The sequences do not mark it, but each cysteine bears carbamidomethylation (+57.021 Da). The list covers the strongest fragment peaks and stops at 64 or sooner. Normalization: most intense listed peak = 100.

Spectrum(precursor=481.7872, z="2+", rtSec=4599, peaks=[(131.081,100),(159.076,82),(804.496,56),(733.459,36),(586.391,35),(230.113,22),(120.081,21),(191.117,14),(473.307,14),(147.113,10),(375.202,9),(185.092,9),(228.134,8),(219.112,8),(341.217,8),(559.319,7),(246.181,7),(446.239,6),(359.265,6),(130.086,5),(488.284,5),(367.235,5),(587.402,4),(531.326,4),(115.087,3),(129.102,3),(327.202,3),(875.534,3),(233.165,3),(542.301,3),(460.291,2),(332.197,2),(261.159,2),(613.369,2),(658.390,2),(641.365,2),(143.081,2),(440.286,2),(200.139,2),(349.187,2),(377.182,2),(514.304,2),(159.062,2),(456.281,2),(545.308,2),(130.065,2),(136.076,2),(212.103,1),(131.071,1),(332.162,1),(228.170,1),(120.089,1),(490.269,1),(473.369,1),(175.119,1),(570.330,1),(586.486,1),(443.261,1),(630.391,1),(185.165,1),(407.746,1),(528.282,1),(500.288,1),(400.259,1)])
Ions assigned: 147.113 -> y1 +K | 246.181 -> y2 +V | 359.265 -> y3 +L | 473.307 -> y4 +N | 586.391 -> y5 +L | 733.459 -> y6 +F | 367.235 -> y6²⁺ | 804.496 -> y7 +A | 875.534 -> y8 +A | 159.076 -> b2 +SA | 230.113 -> b3 +A | 377.182 -> b4 +F | 490.269 -> b5 +L | 129.102 -> y1-H2O | 130.086 -> y1-NH3 | 228.170 -> y2-H2O | 456.281 -> y4-NH3 | 212.103 -> b3-H2O | 131.081 -> a2 | 349.187 -> a4 | 115.087 -> internal AA-CO | 143.081 -> internal AA | 191.117 -> internal AF-CO | 200.139 -> internal LN-CO | 219.112 -> internal AF | 228.134 -> internal LN | 233.165 -> internal FL-CO | 261.159 -> internal FL | 327.202 -> internal NLV | 332.197 -> internal AFL | 341.217 -> internal LNL | 375.202 -> internal FLN | 440.286 -> internal LNLV | 446.239 -> internal AFLN | 488.284 -> internal FLNL | 120.081 -> imm(F)
Likeliest peptide: SAAFLNLVK (0.99)
Formula: C45H75N11O12 | Monoisotopic mass: 961.5597 Da | Error: +0.2 ppm | Explained intensity: 89% | Bond coverage: 8 of 8 | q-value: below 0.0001 | Neutral mass: 961.560 Da

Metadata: In terms of species, the sample is from Marchantia polymorpha. Sample conditions: run type: fraction series; material: thallus with rhizoids; pooled conditions: Tak-1, Tak-2, Mpfer-1, Mpmri-1; extract: strong cation exchange fractionation; fraction: SCX fraction 8. Proteolytic enzyme: trypsin. The instrument in this experiment was Q Exactive Plus; ions were fragmented by HCD.